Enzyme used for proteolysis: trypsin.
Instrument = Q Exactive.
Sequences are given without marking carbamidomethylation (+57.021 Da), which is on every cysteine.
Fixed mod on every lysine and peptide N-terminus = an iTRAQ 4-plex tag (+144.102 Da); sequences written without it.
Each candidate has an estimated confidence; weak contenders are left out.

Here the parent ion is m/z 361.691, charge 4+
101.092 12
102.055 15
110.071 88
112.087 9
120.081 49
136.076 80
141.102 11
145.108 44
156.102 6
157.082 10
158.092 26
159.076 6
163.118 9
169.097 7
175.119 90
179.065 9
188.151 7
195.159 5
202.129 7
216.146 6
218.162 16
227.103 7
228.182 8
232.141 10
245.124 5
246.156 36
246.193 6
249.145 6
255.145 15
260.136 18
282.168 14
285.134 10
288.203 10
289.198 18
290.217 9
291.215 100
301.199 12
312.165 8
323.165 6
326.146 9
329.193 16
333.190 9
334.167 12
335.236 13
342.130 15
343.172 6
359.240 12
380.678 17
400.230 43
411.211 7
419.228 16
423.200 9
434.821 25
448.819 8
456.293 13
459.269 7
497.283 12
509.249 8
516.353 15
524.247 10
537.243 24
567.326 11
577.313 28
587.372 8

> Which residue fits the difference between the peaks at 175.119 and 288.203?
Between the peaks lies a gap of 113.084, matching leucine or isoleucine (L/I), for which the residue mass is 113.084.

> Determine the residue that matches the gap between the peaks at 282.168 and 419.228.
Gap: 137.060 | Match: histidine (H) | Residue mass: 137.059

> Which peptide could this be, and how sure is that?
HHPEDVEPALR - confident, 99%

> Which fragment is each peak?
102.055 immonium E, 110.071 immonium H, 112.087 immonium R-NH3, 145.108 whole tag, 158.092 y1-NH3+, 175.119 y1+, 282.168 b1+, 288.203 y2+, 323.165 b4++, 342.130 internal PED, 359.240 y3+, 380.678 b5++, 419.228 b2+, 456.293 y4+, 567.326 y5-H2O+

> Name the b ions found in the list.
b1, b2, b4 and b5.

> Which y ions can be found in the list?
y1, y2, y3 and y4.

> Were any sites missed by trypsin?
None were missed.

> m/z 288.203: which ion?
mz=288.203; ion=y2+; description=the last 2 residues (LR), charge 1+